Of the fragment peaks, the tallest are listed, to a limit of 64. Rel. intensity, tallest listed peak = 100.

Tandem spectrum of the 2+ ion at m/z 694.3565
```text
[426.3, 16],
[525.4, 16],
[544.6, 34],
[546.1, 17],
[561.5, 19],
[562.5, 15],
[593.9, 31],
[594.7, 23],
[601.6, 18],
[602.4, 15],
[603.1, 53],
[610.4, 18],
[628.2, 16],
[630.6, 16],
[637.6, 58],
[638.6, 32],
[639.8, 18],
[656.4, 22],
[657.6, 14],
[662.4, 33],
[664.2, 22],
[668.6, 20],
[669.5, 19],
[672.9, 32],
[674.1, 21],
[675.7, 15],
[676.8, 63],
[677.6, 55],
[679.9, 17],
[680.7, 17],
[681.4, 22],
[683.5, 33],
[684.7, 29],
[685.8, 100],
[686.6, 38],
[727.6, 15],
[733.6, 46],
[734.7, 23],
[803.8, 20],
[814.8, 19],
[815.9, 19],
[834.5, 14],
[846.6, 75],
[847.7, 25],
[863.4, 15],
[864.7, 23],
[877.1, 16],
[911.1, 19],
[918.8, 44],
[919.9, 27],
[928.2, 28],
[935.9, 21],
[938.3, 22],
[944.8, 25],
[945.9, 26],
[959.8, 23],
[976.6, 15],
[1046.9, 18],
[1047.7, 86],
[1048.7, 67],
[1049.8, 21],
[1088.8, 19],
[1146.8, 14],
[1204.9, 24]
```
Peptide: IAGVEDSDIELAR - 99%
Formula: C58H98N16O23
Precursor error: -0.5 ppm
Intensity explained: 15%
Cleavages seen: 2 of 12
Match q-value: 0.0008
Protein match: Phosphoglycerate kinase (SELMODRAFT_438792, D8QZH3)
Protein positions: 269-281
Precursor neutral mass: 1386.698 Da
Stretches of unproven order: I1-A2, G3-V4, E5-R13
Ion assignments: prec-H2O^2+ at 685.8; y9 at 1047.7; y9 isotope at 1048.7; y11^2+ at 602.4

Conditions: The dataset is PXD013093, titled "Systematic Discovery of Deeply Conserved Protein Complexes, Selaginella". Species sampled: Selaginella moellendorffii. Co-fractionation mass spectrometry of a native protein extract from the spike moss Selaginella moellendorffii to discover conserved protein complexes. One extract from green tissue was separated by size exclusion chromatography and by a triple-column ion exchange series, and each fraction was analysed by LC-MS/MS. Sample details: run type: fraction series; material: green tissue; extract: native protein extract, size exclusion chromatography; fraction: SEC fraction 04. Proteolysis: trypsin. The data come from Orbitrap Fusion Lumos. Fragment masses are of low resolution, good to about 0.5 m/z.